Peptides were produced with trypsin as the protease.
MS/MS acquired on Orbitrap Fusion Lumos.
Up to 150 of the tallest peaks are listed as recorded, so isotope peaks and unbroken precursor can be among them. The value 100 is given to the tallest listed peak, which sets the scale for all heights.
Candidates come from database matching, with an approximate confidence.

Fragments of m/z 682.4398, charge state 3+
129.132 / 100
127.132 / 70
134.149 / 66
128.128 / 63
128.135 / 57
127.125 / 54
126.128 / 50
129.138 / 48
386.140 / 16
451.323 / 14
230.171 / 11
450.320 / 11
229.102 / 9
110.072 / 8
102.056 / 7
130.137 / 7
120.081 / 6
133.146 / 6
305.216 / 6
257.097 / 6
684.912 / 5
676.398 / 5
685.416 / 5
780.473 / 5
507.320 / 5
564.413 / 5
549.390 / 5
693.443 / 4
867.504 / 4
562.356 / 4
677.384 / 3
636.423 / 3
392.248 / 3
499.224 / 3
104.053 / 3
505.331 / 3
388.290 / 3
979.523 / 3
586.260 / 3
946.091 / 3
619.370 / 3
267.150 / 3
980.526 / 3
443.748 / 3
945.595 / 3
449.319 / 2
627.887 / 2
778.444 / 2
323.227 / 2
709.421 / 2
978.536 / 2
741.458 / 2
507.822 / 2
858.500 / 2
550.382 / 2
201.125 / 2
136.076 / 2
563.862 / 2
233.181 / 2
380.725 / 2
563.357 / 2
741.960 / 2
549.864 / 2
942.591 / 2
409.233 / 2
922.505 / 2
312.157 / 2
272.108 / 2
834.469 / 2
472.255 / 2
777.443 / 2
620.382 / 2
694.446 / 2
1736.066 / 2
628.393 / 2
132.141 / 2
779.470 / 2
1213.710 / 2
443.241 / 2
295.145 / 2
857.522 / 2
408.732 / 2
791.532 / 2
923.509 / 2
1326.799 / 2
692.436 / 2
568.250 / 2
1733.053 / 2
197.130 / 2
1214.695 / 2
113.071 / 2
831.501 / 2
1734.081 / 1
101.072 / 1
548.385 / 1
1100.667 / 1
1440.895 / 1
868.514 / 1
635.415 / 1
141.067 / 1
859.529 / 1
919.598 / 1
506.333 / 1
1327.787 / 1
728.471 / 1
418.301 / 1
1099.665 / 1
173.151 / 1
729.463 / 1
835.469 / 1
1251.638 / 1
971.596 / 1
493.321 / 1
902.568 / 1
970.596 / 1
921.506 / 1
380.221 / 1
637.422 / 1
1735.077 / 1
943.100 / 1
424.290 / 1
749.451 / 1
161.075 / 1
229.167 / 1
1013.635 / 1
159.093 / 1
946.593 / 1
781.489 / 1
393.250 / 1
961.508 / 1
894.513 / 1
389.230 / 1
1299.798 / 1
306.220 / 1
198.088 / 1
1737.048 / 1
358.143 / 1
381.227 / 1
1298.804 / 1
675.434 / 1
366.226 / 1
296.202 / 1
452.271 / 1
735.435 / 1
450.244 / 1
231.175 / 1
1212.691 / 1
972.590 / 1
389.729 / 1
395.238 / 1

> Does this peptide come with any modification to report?
Yes - a TMTpro tag on the N-terminus, a TMTpro tag on K2 and a TMTpro tag on K9.

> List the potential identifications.
[TMTpro]-FK[TMTpro]EIQNLIK[TMTpro] [0.99]

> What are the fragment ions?
mz,ion
101.072,imm(Q)
102.056,imm(E)
120.081,imm(F)
126.128,tag reporter
127.125,tag reporter
127.132,tag reporter
128.128,tag reporter
128.135,tag reporter
129.132,tag reporter
129.138,tag reporter
130.137,tag reporter
132.141,tag reporter
133.146,tag reporter
134.149,tag reporter
305.216,whole tag
306.220,whole tag isotope
424.290,a1
451.323,y1
507.320,b3(2+)
507.822,b3(2+) isotope
563.862,b4(2+)
564.413,y2
619.370,b5-NH3(2+)
627.887,b5(2+)
628.393,b5(2+) isotope
676.398,b6-NH3(2+)
684.912,b6(2+)
685.416,b6(2+) isotope
741.458,b7(2+)
741.960,b7(2+) isotope
791.532,y4
902.568,y5-NH3
919.598,y5
1013.635,b3